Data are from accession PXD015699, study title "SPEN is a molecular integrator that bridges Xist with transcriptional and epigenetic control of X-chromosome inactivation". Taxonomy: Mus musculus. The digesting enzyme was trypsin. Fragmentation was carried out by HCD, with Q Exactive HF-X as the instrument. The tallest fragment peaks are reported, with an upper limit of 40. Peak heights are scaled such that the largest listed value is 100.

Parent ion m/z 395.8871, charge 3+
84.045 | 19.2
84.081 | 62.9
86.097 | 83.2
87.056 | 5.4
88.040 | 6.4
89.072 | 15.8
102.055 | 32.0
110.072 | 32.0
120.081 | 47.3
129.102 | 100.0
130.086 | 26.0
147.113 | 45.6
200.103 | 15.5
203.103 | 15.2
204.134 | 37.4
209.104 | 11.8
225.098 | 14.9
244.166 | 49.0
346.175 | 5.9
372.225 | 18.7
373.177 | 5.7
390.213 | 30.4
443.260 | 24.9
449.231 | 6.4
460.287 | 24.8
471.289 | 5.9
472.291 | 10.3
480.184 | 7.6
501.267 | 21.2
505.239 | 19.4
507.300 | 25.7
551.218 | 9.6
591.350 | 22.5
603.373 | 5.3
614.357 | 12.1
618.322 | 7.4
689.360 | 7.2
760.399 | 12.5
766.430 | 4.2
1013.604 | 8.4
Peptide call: KLSGDLEAGAPK (firm)
Molecular formula: C51H88N14O18
Calculated monoisotopic mass: 1184.6401 Da
Precursor mass error: -0.5 ppm
Protein match: Treacle protein (Tcof1, O08784)
Species: Mus musculus
Measured neutral mass: 1184.639 Da
Annotated peaks: 147.113 [y1], 244.166 [y2], 372.225 [y4], 443.260 [y5], 501.267 [b5], 614.357 [b6], 129.102 [y1-H2O], 130.086 [y1-NH3], 390.213 [p-NH3³⁺], 200.103 [internal-AGA], 84.045 [imm(E-H2O)], 84.081 [imm(K-NH3)], 86.097 [imm(L/I)], 88.040 [imm(D)], 102.055 [imm(E)]